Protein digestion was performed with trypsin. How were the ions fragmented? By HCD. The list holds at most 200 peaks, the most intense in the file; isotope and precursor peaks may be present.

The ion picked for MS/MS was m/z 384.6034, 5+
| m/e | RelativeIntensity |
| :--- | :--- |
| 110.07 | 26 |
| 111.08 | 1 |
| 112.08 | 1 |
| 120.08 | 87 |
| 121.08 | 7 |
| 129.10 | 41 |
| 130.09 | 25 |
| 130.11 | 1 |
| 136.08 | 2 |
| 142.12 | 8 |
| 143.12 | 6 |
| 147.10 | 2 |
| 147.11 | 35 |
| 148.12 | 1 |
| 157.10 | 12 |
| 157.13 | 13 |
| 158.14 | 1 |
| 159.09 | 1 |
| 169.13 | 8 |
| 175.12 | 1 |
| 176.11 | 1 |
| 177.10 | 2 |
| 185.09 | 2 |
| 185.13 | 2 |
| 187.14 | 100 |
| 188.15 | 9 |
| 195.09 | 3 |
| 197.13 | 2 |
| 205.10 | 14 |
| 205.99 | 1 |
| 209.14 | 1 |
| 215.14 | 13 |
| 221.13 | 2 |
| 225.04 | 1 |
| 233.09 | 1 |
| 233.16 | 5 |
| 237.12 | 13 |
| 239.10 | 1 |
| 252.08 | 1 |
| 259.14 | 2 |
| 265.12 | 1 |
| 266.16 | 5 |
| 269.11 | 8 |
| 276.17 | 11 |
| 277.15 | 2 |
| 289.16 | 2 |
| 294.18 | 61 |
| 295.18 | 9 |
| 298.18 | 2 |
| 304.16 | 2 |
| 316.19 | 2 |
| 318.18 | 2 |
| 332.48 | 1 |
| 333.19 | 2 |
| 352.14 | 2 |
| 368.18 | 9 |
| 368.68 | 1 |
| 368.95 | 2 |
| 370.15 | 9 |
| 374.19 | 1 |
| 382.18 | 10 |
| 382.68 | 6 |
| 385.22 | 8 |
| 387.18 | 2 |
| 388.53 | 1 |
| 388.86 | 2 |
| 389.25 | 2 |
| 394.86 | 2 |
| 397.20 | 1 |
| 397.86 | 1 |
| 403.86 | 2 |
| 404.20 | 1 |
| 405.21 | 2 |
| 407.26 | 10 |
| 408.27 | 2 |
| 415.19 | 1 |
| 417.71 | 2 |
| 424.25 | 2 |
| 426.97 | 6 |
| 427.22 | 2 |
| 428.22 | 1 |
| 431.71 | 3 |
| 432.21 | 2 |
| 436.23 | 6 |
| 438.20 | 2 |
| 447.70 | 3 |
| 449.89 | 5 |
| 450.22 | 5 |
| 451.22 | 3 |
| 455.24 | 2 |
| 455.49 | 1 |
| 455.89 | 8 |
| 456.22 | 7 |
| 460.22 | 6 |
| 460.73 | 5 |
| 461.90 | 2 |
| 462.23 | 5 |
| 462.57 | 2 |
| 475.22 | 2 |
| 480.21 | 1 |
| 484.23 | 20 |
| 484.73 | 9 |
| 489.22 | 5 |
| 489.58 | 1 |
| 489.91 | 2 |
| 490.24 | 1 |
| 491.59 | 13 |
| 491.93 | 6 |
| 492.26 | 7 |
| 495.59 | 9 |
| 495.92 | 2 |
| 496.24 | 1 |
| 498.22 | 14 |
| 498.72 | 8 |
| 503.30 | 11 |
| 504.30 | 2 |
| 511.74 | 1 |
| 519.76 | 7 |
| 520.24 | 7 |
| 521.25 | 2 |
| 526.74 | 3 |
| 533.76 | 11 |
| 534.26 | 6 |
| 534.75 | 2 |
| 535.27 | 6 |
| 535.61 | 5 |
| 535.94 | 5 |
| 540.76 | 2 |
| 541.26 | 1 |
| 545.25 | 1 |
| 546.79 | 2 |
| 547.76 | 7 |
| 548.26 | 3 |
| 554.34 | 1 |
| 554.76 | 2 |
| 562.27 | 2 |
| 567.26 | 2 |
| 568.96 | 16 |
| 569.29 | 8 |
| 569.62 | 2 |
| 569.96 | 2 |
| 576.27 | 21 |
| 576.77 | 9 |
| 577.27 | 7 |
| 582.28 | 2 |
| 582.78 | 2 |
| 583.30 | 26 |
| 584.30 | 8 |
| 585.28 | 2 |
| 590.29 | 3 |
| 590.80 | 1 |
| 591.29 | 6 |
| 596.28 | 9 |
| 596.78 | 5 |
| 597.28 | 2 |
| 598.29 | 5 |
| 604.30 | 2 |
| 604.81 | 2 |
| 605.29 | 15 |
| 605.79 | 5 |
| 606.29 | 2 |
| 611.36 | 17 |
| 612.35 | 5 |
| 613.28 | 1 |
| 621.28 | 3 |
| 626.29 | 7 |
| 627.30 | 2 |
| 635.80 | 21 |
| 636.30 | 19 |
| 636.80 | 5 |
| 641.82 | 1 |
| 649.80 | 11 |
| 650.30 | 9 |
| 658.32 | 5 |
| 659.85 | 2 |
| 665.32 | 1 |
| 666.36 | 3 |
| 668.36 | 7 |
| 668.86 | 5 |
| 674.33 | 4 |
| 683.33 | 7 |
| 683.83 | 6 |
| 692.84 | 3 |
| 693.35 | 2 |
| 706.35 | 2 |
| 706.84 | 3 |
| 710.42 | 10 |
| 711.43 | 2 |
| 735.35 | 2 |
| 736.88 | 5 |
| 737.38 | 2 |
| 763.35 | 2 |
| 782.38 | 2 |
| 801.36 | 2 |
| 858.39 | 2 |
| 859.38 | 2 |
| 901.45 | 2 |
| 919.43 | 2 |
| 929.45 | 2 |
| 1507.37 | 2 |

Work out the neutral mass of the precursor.
1917.981 Da; that is (m/z − 1.00728) times 5.

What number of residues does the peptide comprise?
Length: 17 residues.

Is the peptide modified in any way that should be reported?
None to report.

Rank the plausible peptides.
TITMHKDSTGHVGFIFK
How sure: very strong, 99%

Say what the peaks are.
147.11 → y1
294.18 → y2
407.26 → y3
554.34 → y4
611.36 → y5
710.42 → y6
424.25 → y7^2
546.79 → y10^2
604.30 → y11^2
668.36 → y12^2
736.88 → y13^2
491.59 → y13^3
535.27 → y14^3
568.96 → y15^3
215.14 → b2
316.19 → b3
605.29 → b11^2
403.86 → b11^3
683.33 → b13^2
455.89 → b13^3
129.10 → y1-H2O
130.09 → y1-NH3
276.17 → y2-H2O
277.15 → y2-NH3
659.85 → y12-NH3^2
197.13 → b2-H2O
298.18 → b3-H2O
596.28 → b11-H2O^2
674.33 → b13-H2O^2
187.14 → a2
157.10 → int. VG
195.09 → int. GH
205.10 → int. TM-CO
233.09 → int. TM
266.16 → int. HK
269.11 → int. MH
304.16 → int. VGF
318.18 → int. GFI
352.14 → int. TMH-H2O
370.15 → int. TMH
397.20 → int. MHK
432.21 → int. KDST
110.07 → imm(H)
120.08 → imm(F)
111.08 → imm(H) isotope
121.08 → imm(F) isotope
130.11 → y1-H2O isotope
148.12 → y1 isotope
188.15 → a2 isotope
295.18 → y2 isotope
408.27 → y3 isotope
456.22 → b13^3 isotope
491.93 → y13^3 isotope
492.26 → y13^3 2nd isotope
535.61 → y14^3 isotope
535.94 → y14^3 2nd isotope
569.29 → y15^3 isotope
569.62 → y15^3 2nd isotope
596.78 → b11-H2O^2 isotope
604.81 → y11^2 isotope
605.79 → b11^2 isotope
606.29 → b11^2 2nd isotope
668.86 → y12^2 isotope
683.83 → b13^2 isotope
711.43 → y6 isotope
737.38 → y13^2 isotope

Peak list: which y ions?
y1, y2, y3, y4, y5, y6, y7, y10, y11, y12, y13, y14 and y15.

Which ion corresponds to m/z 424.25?
m/z 424.25 is identified as y7^2, representing the last 7 residues (HVGFIFK), charge 2+.

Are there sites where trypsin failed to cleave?
1 left uncut: after K6.